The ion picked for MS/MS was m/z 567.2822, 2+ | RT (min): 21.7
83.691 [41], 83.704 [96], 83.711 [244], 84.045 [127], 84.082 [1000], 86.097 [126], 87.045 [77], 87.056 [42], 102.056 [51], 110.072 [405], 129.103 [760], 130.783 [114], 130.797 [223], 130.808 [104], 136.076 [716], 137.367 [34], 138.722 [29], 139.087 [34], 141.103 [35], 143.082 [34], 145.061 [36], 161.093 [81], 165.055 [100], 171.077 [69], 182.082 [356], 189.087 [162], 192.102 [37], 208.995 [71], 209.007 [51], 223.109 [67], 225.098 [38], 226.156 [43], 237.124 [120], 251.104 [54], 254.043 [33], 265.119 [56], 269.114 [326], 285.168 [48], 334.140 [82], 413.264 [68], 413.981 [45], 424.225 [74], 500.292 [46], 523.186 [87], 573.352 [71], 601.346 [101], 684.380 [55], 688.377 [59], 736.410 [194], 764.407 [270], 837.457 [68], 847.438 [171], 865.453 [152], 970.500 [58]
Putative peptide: RQKSTYTSY (confident)
Mods: none; Chemical formula: C49H76N14O17; Calculated monoisotopic mass: 1132.5513 Da; Share of listed intensity explained: 50%; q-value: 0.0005; Protein match: Hepatocyte growth factor-regulated tyrosine kinase substrate (HGS, O14964); Precursor neutral mass: 1132.550 Da; Order not shown by the fragments: R1-Q2
Ions assigned: imm. Q-NH3 84.045, imm. K-NH3 84.082, imm. Y 136.076, y1 182.082, y2-H2O 251.104, y2 269.114, b2 285.168, b3 413.264, b7-H2O++ 424.225, b4 500.292, a5 573.352, b5 601.346, a6 736.410, b6 764.407, a7 837.457, b7-H2O 847.438, b7 865.453

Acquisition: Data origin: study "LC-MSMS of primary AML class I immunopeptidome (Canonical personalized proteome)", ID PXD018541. Sample organism: Homo sapiens. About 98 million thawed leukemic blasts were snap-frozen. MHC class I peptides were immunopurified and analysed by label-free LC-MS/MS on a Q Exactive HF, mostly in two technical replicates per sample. The sample: material: leukemic blasts; clinical group: acute myeloid leukemia; extract: MHC class I peptides. The spectra come from peptides that were not subjected to protease digestion. Measured on Q Exactive HF.